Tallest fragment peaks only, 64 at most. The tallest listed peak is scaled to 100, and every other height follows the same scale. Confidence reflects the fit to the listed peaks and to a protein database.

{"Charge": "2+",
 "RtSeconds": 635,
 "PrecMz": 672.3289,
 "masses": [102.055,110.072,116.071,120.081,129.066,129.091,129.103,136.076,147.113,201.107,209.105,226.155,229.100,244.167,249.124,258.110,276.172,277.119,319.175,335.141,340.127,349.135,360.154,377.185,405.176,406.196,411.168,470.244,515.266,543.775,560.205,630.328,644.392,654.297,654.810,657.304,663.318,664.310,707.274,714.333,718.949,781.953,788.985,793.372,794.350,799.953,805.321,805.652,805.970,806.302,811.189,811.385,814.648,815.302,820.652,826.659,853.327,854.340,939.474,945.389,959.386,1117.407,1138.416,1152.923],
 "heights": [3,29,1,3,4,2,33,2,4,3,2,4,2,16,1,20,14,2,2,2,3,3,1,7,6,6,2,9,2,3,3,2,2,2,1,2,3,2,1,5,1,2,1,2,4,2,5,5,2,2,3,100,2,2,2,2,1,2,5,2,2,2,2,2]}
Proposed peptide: AGEFKPGGGSHSGR
Conf.: 99%
Could also be: none close
Mods: none
Precursor error: +4.0 ppm
Backbone bonds with an ion: 7 of 13
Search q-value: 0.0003
From protein: Dissimilatory-type sulfite reductase subunit alpha (dsrA, A0A4P6I528)
Residues: 256-269
Measured neutral mass: 1342.643 Da
Order taken from the database: A1-G2, G8-H11, S12-R14
Labelled peaks: 319.18 y3, 657.30 y7, 714.33 y8, 811.39 y9, 406.20 y9++, 939.47 y10, 470.24 y10++, 543.78 y11++, 129.07 b2, 258.11 b3, 405.18 b4, 630.33 b6, 793.37 y9-H2O, 794.35 y9-NH3, 515.27 b5-H2O, 377.19 a4, 663.32 prec-H2O++, 226.16 internal-KP, 249.12 internal-EF-CO, 276.17 internal-FK, 277.12 internal-EF, 102.06 Imm-E, 110.07 Imm-H, 120.08 Imm-F

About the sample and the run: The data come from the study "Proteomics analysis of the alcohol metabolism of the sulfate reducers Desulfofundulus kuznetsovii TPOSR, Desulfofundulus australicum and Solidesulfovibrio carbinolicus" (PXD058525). For digestion, trypsin was used. Fragmentation was carried out by HCD, with Orbitrap Exploris 480 as the instrument.